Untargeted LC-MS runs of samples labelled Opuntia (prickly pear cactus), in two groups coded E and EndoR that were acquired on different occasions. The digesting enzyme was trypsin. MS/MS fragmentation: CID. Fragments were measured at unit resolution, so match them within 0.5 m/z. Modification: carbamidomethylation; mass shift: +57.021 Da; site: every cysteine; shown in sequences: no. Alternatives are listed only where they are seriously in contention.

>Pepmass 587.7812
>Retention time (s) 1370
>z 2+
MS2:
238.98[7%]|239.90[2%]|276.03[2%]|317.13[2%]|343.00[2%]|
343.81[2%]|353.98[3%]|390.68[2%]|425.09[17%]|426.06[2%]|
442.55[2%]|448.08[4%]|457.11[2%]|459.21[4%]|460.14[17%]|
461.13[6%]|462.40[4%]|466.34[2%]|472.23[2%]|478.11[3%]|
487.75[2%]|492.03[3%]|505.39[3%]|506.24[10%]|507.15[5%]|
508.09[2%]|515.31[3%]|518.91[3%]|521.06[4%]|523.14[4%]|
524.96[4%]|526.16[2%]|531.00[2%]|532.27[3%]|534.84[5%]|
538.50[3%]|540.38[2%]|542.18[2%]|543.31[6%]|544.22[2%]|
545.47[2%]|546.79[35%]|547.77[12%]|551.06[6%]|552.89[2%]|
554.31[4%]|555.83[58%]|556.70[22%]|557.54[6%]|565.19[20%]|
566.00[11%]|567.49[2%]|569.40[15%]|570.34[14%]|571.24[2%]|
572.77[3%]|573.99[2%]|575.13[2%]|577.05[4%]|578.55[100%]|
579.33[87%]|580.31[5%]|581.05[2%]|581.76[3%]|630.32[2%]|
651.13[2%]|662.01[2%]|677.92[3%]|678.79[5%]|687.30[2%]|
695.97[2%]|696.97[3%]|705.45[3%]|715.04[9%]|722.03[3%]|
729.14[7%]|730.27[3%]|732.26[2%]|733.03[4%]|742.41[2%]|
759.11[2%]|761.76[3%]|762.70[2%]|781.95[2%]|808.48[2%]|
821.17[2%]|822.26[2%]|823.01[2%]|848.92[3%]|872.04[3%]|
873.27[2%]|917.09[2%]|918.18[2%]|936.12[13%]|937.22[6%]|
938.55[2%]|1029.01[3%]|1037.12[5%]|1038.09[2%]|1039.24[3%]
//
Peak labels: 276.03 -> y2, 460.14 -> y4, 575.13 -> y5, 821.17 -> y7, 936.12 -> y8, 238.98 -> b2, 353.98 -> b3, 715.04 -> b6, 696.97 -> b6-H2O, 425.09 -> a4, 578.55 -> prec-H2O++, 461.13 -> y4 isotope, 937.22 -> y8 isotope
Match: HTDVM[+15.9949]DAITR
Probability correct: 0.95
Other possibilities: none
Modified residues: oxidation on M5
Molecular formula: C47H79N15O18S
Precursor error: +2.6 ppm
Bonds covered: 5 of 9
Order not shown by the fragments: H1-T2, V4-M5, A7-I8, T9-R10